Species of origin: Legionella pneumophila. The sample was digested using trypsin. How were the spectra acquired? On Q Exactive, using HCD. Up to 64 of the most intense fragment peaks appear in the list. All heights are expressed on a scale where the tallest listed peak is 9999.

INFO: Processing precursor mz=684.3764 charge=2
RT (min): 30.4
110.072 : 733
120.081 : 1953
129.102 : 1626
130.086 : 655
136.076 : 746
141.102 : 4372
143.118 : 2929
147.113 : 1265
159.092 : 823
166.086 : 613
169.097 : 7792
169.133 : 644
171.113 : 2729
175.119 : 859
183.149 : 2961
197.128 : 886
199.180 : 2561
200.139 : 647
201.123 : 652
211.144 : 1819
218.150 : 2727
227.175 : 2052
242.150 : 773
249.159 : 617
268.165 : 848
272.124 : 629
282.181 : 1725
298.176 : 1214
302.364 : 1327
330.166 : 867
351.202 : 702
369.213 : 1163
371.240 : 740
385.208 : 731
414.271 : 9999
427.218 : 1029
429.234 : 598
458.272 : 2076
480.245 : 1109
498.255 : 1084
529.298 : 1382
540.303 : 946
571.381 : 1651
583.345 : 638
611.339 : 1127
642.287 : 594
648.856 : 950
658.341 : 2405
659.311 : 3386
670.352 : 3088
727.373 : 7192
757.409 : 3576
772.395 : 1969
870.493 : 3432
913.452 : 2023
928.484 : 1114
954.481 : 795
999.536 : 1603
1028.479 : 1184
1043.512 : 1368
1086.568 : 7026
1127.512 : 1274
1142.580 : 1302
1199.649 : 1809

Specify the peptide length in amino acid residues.
The peptide is 13 residues long.

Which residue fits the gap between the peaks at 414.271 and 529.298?
The gap comes to 115.027. The residue that fits is aspartate (D), residue mass 115.027.

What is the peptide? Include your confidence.
APISELVEDPVAK (99%)

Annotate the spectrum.
  414.271 y(4)
  169.097 b(2)
  1086.568 y(10)
  141.102 a(2)
  757.409 y(7)
  870.493 y(8)
  183.149 int. PI-28
  143.118 int. VA-28
  171.113 int. VA
  218.150 y(2)
  658.341 y(6)
  211.144 int. PI
  1199.649 y(11)
  282.181 b(3)
  129.102 y(1)-18
  999.536 y(9)
  529.298 y(5)
  147.113 y(1)
  298.176 int. PIS
  369.213 b(4)
  611.339 b(6)
  480.245 b(5)-18
  498.255 b(5)
  427.218 int. PISE
  648.856 y(12)^2
  540.303 int. PISEL
  197.128 int. PV
  330.166 int. ISE
  268.165 int. PVA
  954.481 b(9)
  351.202 b(4)-18
  130.086 y(1)-17
  201.123 y(2)-17
  200.139 y(2)-18
  169.133 int. PV-28
  583.345 a(6)
  429.234 int. SELV

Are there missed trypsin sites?
Count: 0.

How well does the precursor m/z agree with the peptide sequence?
Expected m/z 684.3745; deviation +2.8 ppm.

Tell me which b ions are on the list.
b2, b3, b4, b5, b6 and b9.